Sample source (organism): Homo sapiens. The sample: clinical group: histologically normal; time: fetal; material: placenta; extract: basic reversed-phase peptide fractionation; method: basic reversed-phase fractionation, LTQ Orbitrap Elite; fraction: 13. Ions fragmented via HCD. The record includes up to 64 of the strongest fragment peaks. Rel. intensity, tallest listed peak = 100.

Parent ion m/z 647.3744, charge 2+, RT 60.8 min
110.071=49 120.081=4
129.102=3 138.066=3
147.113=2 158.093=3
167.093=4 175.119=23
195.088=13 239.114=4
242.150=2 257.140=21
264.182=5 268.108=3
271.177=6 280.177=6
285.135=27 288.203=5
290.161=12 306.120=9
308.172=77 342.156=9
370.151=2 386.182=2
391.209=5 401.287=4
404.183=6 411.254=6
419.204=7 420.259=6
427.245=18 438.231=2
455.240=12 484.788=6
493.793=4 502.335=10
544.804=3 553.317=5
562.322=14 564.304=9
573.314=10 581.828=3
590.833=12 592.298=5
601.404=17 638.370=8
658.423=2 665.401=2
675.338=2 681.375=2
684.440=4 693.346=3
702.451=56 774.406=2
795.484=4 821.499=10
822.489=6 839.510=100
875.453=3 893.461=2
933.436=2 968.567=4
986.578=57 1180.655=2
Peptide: LGHFHTVTLLR
Estimated confidence: very high, 99%
Mods: none
Elemental formula: C60H96N18O14
Precursor mass error: -0.8 ppm
Explained intensity: 90%
Bonds covered: 10 of 10
Organism: Homo sapiens
Precursor neutral mass: 1292.734 Da
Explained peaks: 175.119 = y1, 288.203 = y2, 401.287 = y3, 502.335 = y4, 601.404 = y5, 702.451 = y6, 839.510 = y7, 420.259 = y7++, 986.578 = y8, 493.793 = y8++, 562.322 = y9++, 1180.655 = y10, 590.833 = y10++, 308.172 = b3, 455.240 = b4, 592.298 = b5, 693.346 = b6, 893.461 = b8, 158.093 = y1-NH3, 271.177 = y2-NH3, 684.440 = y6-H2O, 821.499 = y7-H2O, 822.489 = y7-NH3, 411.254 = y7-H2O++, 968.567 = y8-H2O, 484.788 = y8-H2O++, 553.317 = y9-H2O++, 581.828 = y10-H2O++, 290.161 = b3-H2O, 675.338 = b6-H2O, 774.406 = b7-H2O, 875.453 = b8-H2O, 438.231 = b8-H2O++, 280.177 = a3, 427.245 = a4, 564.304 = a5, 638.370 = precursor-H2O++, 167.093 = GH-CO internal, 195.088 = GH internal, 239.114 = HT internal, 257.140 = HF-CO internal, 285.135 = HF internal, 342.156 = GHF internal, 386.182 = FHT internal, 110.071 = imm H, 120.081 = imm F